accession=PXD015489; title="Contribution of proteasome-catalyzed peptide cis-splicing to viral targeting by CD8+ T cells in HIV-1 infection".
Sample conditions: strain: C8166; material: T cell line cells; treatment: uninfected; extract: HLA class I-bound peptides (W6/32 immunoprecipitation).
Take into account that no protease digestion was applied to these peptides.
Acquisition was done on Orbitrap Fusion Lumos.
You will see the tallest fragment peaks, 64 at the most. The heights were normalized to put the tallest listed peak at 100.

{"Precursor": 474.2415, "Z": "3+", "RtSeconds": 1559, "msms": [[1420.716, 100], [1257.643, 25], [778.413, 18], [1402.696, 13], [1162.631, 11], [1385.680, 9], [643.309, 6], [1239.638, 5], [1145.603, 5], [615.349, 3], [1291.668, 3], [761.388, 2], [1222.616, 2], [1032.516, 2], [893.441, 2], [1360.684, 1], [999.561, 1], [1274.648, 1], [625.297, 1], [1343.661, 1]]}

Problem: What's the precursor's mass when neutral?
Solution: Applying (m/z − 1.00728) × 3 yields 1419.703 Da.

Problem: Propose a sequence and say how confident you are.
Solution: EELRDFHRRY (very high, 99%)

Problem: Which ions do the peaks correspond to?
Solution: [(625.297, "b5-H2O"), (643.309, "b5"), (761.388, "y5-NH3"), (778.413, "y5"), (893.441, "y6"), (1032.516, "y7-NH3"), (1145.603, "y8-NH3"), (1162.631, "y8"), (1222.616, "b9-NH3"), (1239.638, "b9"), (1274.648, "y9-NH3"), (1291.668, "y9"), (1420.716, "parent")]

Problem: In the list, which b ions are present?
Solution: b5 and b9.

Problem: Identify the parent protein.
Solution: tRNA dimethylallyltransferase (TRIT1, Q9H3H1), residues 254 to 263.

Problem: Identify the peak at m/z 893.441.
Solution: m/z 893.441 is labelled y6, which refers to the last 6 residues (DFHRRY), charge 1+.

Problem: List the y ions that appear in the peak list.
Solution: y5, y6, y8 and y9.